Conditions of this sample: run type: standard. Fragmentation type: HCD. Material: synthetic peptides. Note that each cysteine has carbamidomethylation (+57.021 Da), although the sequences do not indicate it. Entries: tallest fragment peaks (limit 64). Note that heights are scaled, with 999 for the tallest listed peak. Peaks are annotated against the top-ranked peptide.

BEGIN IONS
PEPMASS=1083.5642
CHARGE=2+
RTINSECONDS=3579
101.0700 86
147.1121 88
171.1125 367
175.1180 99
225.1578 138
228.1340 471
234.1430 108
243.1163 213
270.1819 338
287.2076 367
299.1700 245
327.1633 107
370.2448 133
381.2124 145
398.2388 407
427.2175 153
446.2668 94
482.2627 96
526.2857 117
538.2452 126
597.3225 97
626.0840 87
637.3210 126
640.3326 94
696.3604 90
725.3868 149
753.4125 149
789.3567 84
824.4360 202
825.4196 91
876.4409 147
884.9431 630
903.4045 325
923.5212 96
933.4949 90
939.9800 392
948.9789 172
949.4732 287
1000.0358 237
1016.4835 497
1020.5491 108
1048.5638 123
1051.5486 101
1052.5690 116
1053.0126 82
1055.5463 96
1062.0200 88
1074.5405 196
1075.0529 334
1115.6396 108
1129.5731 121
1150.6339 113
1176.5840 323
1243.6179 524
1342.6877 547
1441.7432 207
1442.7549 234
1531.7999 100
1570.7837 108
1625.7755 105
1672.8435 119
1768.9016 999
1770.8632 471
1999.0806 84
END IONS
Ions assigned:
y1 +K: 147.1121
y2 +S: 234.1430
y3 +F: 381.2124
y4 +T: 482.2627
y6 +CF: 789.3567
y7 +N: 903.4045
y8 +L: 1016.4835
y9 +I: 1129.5731
y10 +N: 1243.6179
y11 +V: 1342.6877
y12 +V: 1441.7432
y13 +E: 1570.7837
y15 +PT: 1768.9016
y15++: 884.9431
y16++ +Q: 948.9789
b2 +VA: 171.1125
b3 +V: 270.1819
b4 +Q: 398.2388
b7 +PTE: 725.3868
b8 +V: 824.4360
b9 +V: 923.5212
b11 +NI: 1150.6339
y15-NH3++: 876.4409
y16-H2O++: 939.9800
b10-NH3: 1020.5491
a4: 370.2448
precursor-H2O++: 1074.5405
precursor-NH3++: 1075.0529
int(VQ): 228.1340
int(AVQ): 299.1700
int(QPT): 327.1633
int(PTEV): 427.2175
int(PTEVV): 526.2857
int(PTEVVN): 640.3326
imm Q: 101.0700
y16++ M+1: 949.4732
y12 M+1: 1442.7549
Matches:
  VAVQPTEVVNILNCFTFSK (high, 99%)
Chemical formula: C98H156N24O29S | Bond coverage: 15 of 18 | Measured neutral mass: 2165.114 Da | Order not shown by the fragments: V1-A2, P5-T6, C14-F15